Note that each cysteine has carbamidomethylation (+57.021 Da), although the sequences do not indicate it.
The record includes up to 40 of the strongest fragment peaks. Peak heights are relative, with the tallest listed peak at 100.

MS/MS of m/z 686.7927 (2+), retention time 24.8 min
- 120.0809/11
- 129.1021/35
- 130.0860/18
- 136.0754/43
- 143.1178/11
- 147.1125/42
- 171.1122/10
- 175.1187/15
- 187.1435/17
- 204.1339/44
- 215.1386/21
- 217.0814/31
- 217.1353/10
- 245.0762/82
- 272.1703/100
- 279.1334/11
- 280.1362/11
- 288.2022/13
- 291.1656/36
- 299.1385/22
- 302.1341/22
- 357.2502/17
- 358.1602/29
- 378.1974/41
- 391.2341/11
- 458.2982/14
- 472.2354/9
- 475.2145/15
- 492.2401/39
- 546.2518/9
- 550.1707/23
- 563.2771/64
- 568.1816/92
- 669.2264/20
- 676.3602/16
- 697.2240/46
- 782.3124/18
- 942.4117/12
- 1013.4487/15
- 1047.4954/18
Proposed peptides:
1. DELADEIANSSGK + an aluminium ion in place of three protons (+23.958 Da) (site open) (90%)
From protein: Myosin-9 (MYH9, P35579)
Ion assignments: y1 +K (147.1125) | y2 +G (204.1339) | y3 +S (291.1656) | y4 +S (378.1974) | y5 +N (492.2401) | y6 +A (563.2771) | y7 +I (676.3602) | b2 +DE (245.0762) | b3 +L (358.1602) | b5 +AD(al) (568.1816) | b6 +E (697.2240) | y1-H2O (129.1021) | y1-NH3 (130.0860) | y5-NH3 (475.2145) | y6-NH3 (546.2518) | b5-H2O (550.1707) | a2 (217.0814) | a6 (669.2264)

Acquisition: Sample: Homo sapiens. Recorded for this sample: strain: HEK293T; material: cell lysate; extract: anti-FLAG immunoprecipitate, 3×FLAG peptide eluate; time: 48 h after transfection. The digesting enzyme was trypsin. Recorded with HCD fragmentation (instrument: Q Exactive HF).